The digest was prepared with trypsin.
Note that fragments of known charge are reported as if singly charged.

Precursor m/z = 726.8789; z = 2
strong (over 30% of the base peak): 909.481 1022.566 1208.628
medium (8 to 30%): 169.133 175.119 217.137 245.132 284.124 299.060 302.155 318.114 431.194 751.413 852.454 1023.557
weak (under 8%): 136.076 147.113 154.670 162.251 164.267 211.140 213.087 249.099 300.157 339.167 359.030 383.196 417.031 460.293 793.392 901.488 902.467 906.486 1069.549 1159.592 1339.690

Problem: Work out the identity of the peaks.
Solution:
y1	175.119
a2	217.137
b2	245.132
internal GEL	300.157
b3	302.155
internal MGE	318.114
b4	431.194
y4	460.293
y7	751.413
y8	852.454
y9	909.481
y10	1022.566
y12	1208.628

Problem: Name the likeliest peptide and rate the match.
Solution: LMGELGTGSFSVVR
How sure: 99%

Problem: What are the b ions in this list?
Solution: b2, b3 and b4.

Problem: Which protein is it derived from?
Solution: Ribosomal protein S6 kinase (LOC118276245, A0A2H1VUA5, Spodoptera frugiperda), residues 445 to 458 (not unique: other genes encoding it, 1).

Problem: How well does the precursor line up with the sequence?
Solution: The m/z calculates to 726.8794, so the error is -0.7 ppm.